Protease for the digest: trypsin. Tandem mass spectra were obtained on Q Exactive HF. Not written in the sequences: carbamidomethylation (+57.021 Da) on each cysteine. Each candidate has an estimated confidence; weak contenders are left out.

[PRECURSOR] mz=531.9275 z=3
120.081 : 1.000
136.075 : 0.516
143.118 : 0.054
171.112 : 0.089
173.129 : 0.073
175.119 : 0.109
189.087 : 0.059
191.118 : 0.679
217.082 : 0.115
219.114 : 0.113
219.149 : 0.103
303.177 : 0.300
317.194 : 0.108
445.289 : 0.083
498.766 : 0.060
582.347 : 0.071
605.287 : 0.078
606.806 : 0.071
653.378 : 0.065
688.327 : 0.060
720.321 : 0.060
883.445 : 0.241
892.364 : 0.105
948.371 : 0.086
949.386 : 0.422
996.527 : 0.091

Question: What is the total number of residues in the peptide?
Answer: 14 residues long.

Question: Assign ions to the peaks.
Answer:
175.119 → y(1)
317.194 → y(3)
445.289 → y(4)
582.347 → y(5)
653.378 → y(6)
883.445 → y(8)
996.527 → y(9)
498.766 → y(9)^2
606.806 → y(11)^2
688.327 → y(12)^2
219.114 → b(2)
191.118 → a(2)
189.087 → internal-SE-CO
217.082 → internal-SE
120.081 → imm(F)
136.075 → imm(Y)

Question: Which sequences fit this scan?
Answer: AFYSELDDAHKAAR 0.99

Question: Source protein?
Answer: DUF349 domain-containing protein (PWF71_08000, A0AAJ6ARF9, Microbacterium maritypicum), residues 237 to 250; number of other genes with the same peptide: 2.

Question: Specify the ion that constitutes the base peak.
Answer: mz=120.081; ion=imm(F); description=the immonium ion of phenylalanine

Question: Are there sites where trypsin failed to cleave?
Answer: Total missed: 1 (after K11).

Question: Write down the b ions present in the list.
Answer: b2.